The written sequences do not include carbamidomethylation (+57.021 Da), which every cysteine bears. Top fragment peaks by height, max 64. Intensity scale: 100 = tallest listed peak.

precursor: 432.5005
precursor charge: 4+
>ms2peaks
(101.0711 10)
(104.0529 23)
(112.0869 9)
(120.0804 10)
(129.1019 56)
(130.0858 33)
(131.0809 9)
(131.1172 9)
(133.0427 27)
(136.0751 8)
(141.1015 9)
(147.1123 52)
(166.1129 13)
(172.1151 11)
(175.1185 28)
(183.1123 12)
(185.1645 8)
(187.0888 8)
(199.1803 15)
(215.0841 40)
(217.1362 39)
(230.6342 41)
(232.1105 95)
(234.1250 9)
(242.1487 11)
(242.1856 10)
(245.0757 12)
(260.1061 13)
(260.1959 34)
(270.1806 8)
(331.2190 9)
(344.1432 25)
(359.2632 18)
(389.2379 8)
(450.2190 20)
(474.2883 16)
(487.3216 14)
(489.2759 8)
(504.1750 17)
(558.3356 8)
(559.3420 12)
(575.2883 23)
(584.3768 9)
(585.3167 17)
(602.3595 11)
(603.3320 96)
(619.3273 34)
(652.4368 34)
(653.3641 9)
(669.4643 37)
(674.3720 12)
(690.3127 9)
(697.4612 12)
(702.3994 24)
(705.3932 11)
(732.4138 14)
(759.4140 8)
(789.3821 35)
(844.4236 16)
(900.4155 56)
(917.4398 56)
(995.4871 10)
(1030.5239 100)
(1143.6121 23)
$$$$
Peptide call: EKLSDGIGVMLPQVLK
Estimated probability: 0.90
Other contenders: none
Elemental formula: C77H135N19O23S; Calculated monoisotopic mass: 1725.9699 Da; Matched intensity: 27%; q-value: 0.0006; From protein: DNA mismatch repair protein Msh6 (MSH6, P52701); Organism: Homo sapiens; Precursor neutral mass: 1725.973 Da
Fragment assignments: 101.0711 = Q immonium, 104.0529 = M immonium, 129.1019 = y1-H2O+, 130.0858 = y1-NH3+, 147.1123 = y1+, 242.1856 = y2-H2O+, 260.1959 = y2+, 270.1806 = int IGV, 359.2632 = y3+, 487.3216 = y4+, 584.3768 = y5+, 697.4612 = y6+, 1030.5239 = b10+, 1143.6121 = b11+

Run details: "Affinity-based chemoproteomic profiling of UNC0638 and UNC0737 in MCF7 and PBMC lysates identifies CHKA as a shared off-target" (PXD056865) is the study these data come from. organism=Homo sapiens. The sample: strain: peripheral blood mononuclear cells; material: whole cell lysate; extract: affinity pull-down on immobilised UNC0965 (biotinylated UNC0638). Proteolysis: trypsin. These spectra were measured on Q Exactive. Peaks come from MaxQuant's processed lists, in which most multiply charged fragments are given as 1+.